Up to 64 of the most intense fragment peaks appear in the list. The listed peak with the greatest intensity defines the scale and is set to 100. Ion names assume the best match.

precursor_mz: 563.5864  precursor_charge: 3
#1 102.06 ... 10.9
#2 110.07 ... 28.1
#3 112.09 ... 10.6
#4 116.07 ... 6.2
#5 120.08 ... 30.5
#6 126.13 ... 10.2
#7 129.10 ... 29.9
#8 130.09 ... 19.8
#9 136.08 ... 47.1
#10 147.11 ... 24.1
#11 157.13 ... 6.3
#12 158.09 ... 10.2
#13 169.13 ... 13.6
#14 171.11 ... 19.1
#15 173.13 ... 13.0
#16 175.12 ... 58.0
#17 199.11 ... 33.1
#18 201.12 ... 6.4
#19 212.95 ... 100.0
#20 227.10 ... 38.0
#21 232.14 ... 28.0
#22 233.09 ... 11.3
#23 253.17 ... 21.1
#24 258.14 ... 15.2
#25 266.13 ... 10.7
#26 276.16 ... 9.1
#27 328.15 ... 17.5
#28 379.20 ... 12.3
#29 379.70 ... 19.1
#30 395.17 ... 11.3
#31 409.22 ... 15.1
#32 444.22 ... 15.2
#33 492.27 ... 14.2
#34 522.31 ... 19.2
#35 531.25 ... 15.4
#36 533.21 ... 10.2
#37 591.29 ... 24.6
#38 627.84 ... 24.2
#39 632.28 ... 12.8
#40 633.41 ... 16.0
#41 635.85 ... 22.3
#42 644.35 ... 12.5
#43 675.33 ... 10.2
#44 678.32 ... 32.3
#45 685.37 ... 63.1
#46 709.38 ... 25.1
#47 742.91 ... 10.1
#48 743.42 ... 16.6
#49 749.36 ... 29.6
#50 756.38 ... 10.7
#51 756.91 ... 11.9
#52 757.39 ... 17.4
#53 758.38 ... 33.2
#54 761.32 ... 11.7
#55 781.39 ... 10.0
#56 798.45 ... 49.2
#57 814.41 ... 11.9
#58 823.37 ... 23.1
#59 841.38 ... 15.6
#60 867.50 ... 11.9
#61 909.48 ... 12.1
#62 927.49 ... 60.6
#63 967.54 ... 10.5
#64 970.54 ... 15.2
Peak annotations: 147.11 is y1+ +K; 276.16 is y2+ +E; 781.39 is y6+; 533.21 is b4+; 632.28 is b5+ +V; 761.32 is b6+ +E; 129.10 is y1-H2O+; 130.09 is y1-NH3+; 258.14 is y2-H2O+; 102.06 is Imm-E; 112.09 is Imm-R-NH3; 120.08 is Imm-F
Candidate: M[Oxidation]DRNVEM[Oxidation]FMNIEK - 0.85
Modified residues: oxidation on M1 and oxidation on M7
Chemical formula: C69H113N19O24S3
Calculated monoisotopic mass: 1687.7368 Da
Mass error: +0.3 ppm
Protein match: SWI/SNF complex subunit SMARCC1 (SMARCC1, Q92922)
Residues: 145-157
Organism: Homo sapiens
Order taken from the database: M1-N4, F8-I11

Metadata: Monoclonal antibodies were used to immunoprecipitate their target proteins from cell culture extracts, maize or zebrafish tissue lysates. The specific bands, identified by comparison with a negative antibody control on SDS-PAGE and Western blot, were excised and analysed by LC-MS/MS to identify the antigen. Recorded for this sample: material: SDS-PAGE gel band of immunoprecipitate; treatment: immunoprecipitation with monoclonal antibody; extract: antibody pull-down, in-gel digest. Peptides were produced with trypsin as the protease. Fragmentation was done with HCD.